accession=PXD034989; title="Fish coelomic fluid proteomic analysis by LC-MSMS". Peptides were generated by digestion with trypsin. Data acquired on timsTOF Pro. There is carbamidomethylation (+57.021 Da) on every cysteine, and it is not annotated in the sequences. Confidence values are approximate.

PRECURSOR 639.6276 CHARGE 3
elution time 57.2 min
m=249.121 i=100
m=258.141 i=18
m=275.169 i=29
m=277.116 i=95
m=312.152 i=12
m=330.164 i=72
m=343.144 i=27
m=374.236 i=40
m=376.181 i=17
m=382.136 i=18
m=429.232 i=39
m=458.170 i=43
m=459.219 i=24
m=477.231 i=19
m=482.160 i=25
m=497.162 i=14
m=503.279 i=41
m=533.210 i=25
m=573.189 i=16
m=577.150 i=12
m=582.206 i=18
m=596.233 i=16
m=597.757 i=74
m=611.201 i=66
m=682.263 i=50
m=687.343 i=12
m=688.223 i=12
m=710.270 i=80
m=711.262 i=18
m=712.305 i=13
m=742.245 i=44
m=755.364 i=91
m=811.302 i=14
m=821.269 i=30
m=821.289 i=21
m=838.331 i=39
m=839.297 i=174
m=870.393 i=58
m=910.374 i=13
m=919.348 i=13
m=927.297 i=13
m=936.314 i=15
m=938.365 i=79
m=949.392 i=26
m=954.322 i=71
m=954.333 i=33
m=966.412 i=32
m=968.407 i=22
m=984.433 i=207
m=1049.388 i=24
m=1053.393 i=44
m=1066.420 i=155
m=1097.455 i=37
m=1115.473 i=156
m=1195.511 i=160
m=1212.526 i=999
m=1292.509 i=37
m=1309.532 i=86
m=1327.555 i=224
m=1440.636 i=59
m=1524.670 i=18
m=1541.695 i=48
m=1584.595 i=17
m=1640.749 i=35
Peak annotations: 249.121: a_2, 258.141: y_2-NH3, 275.169: y_2, 277.116: b_2, 312.152: int EVT-H2O, 330.164: int EVT, 343.144: int PMN, 374.236: y_3, 376.181: b_3, 382.136: int DHE, 429.232: int VTLD, 458.170: int DPMN, 459.219: b_4-H2O, 477.231: b_4, 482.160: int NDDH, 497.162: int DDHE, 503.279: y_4, 597.757: y_10-H2O^2, 712.305: y_12-NH3^2, 755.364: y_6, 870.393: y_7, 966.412: y_8-H2O, 984.433: y_8, 1097.455: y_9-H2O, 1115.473: y_9, 1195.511: y_10-NH3, 1212.526: y_10, 1309.532: y_11-H2O, 1327.555: y_11, 1440.636: y_12, 1524.670: y_13-NH3, 1541.695: y_13, 1640.749: y_14
Possible sequences:
#1 FEVTLDPMNDDHEVQK (very strong)
Formula: C82H125N21O30S
Neutral mass: 1915.861 Da
Order not fixed by the main ion series: F1-E2, D11-H12, Q15-K16